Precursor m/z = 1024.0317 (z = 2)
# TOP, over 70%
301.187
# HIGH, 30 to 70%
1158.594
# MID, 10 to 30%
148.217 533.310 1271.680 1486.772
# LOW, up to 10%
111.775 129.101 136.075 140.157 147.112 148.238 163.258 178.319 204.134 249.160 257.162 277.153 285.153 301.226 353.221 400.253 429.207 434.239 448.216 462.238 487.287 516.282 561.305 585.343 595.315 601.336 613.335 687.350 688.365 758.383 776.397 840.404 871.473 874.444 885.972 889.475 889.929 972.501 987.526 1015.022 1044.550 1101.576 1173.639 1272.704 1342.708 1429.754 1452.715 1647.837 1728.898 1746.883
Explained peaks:
y1 +K: 147.112
y2 +G: 204.134
y3 +P: 301.187
y4 +V: 400.253
y5 +S: 487.287
y6 +N: 601.336
y7 +S: 688.365
y8 +W: 874.444
y9 +I: 987.526
y10 +G: 1044.550
y11 +G: 1101.576
y12 +G: 1158.594
y13 +I: 1271.680
y14 +A: 1342.708
y15 +S: 1429.754
y16 +G: 1486.772
y20++: 885.972
b2 +YL: 277.153
b5 +AGG: 462.238
b6 +V: 561.305
b9 +GSA: 776.397
b10 +I: 889.475
b14: 1173.639
b18: 1647.837
b19 +V: 1746.883
y1-H2O: 129.101
b8-H2O: 687.350
b9-H2O: 758.383
b10-H2O: 871.473
b19-H2O: 1728.898
a2: 249.160
a5: 434.239
a6: 533.310
precursor-H2O++: 1015.022
imm Y: 136.075
Top hit: YLAGGVGSAIGGGIWSNSVPGK [confident]
PTMs: none
Chemical formula: C92H143N25O28
Monoisotopic mass: 2046.0534 Da
Share of listed intensity explained: 84%
Bonds covered: 18 of 21
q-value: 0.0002
Precursor neutral mass: 2046.049 Da
Peptide ends: one end was not made by the enzyme

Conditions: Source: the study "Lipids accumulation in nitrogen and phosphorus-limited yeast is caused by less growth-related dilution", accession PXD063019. The study covers Yarrowia lipolytica and Rhodotorula toruloides. Recorded for this sample: strain: IFO0880; material: cells; method: label-free data-dependent acquisition, Orbitrap Fusion Lumos. The peptides come from proteins digested with trypsin. Fragmented using HCD.